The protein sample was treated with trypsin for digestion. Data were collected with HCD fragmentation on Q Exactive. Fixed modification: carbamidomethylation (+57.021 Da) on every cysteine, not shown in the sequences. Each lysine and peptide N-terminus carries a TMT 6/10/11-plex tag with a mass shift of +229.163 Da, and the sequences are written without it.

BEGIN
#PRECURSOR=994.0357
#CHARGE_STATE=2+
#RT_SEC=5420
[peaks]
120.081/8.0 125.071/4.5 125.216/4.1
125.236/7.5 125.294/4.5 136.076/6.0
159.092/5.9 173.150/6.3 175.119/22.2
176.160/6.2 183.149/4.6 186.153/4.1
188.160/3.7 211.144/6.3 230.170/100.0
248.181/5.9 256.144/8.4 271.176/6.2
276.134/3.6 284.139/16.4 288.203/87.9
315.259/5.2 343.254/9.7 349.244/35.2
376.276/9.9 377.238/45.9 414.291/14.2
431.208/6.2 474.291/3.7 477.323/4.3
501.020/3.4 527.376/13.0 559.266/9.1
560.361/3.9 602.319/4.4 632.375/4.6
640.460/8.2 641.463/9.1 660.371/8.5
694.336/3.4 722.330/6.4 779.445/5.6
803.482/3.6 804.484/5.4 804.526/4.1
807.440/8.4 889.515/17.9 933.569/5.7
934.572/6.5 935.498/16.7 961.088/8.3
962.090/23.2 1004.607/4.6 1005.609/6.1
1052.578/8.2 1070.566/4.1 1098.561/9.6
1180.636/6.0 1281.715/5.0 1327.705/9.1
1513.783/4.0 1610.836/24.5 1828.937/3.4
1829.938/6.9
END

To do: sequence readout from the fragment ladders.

The precursor at m/z 994.0357, charge 2+, has a neutral mass of 1986.057 Da.

Take water plus a proton (19.018) as the start and read the y series from the C-terminus:
y1 175.119: +156.101 = R
y2 288.203: +113.084 = L/I
y ion 889.515: +601.312 = a gap of unknown composition
y ion 1052.578: +163.063 = Y
y ion 1180.636: +128.058 = Q
y ion 1327.705: +147.069 = F
y ion 1513.783: +186.078 = W
y ion 1610.836: +97.053 = P
From the last y ion to the intact peptide (MH+): 376.23 = F with the terminal +229.16

From the N-terminus, the b series, with one proton (1.007) as its origin:
b1 377.238: +376.231 = F with the terminal +229.16
b2 474.291: +97.053 = P
b3 660.371: +186.080 = W
b4 807.440: +147.069 = F
b5 935.498: +128.058 = Q
b6 1098.561: +163.063 = Y

These steps get as far as FPWFQY[gap 601.312]LR, leaving the gaps open. Any L could be I.

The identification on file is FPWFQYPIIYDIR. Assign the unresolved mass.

601.312 Da is PIIYD, whose residues add up to 601.311.
Peptide mass: 1986.061 Da (calculated).

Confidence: firm
Labelled peaks: immonium F = 120.081 | immonium Y = 136.076 | immonium W = 159.092 | y1 = 175.119 | internal PI-CO = 183.149 | internal PI = 211.144 | tag ion = 230.170 | internal PW-CO = 256.144 | y2-NH3 = 271.176 | internal FQ = 276.134 | internal PW = 284.139 | y2 = 288.203 | a1 = 349.244 | b1 = 377.238 | internal PWF = 431.208 | b2 = 474.291 | internal PWFQ = 559.266 | internal PIIYD = 602.319 | a3 = 632.375 | b3 = 660.371 | internal PWFQY = 722.330 | a4 = 779.445 | b4 = 807.440 | y7 = 889.515 | b5 = 935.498 | y8 = 1052.578 | a6 = 1070.566 | b6 = 1098.561 | y9 = 1180.636 | y10 = 1327.705 | y11 = 1513.783 | y12 = 1610.836